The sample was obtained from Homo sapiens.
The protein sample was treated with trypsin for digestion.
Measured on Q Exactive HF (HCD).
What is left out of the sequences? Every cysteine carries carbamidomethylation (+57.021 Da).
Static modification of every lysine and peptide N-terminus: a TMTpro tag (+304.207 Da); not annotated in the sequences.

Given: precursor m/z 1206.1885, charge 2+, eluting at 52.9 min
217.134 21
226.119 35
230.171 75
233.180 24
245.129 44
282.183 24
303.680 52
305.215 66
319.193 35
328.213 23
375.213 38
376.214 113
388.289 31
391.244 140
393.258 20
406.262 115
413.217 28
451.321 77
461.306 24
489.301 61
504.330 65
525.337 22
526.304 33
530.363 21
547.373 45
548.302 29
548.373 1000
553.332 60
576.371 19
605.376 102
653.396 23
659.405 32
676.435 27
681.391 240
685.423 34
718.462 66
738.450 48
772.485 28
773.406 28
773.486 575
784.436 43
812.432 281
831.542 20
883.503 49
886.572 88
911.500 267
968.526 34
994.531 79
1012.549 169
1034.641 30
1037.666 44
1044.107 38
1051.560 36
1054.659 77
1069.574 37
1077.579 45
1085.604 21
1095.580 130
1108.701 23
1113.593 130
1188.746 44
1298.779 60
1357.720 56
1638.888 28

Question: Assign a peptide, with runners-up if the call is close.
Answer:
#1 TFQMVTTPFPALPQPK (99%)

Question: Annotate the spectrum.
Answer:
- y1, 451.32
- y2, 548.37
- y3, 676.44
- y4, 773.49
- y5, 886.57
- y7, 1054.66
- y9, 1298.78
- b1, 406.26
- b2, 553.33
- b3, 681.39
- b4, 812.43
- b5, 911.50
- b6, 1012.55
- b7, 1113.59
- b9, 1357.72
- b12, 1638.89
- y2-H2O, 530.36
- y3-NH3, 659.41
- b6-H2O, 994.53
- b7-H2O, 1095.58
- a2, 525.34
- a3, 653.40
- a4, 784.44
- a5, 883.50
- a7, 1085.60
- int. PF-CO, 217.13
- int. PQ, 226.12
- int. PF, 245.13
- int. PAL, 282.18
- int. PFPA, 413.22
- int. PFPAL, 526.30
- intact tag, 305.22

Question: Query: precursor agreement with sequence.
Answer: The theoretical value, m/z 1206.1863, yields a relative error of +1.9 ppm.

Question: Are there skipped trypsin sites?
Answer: No missed cleavages.

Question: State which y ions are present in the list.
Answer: y1, y2, y3, y4, y5, y7 and y9.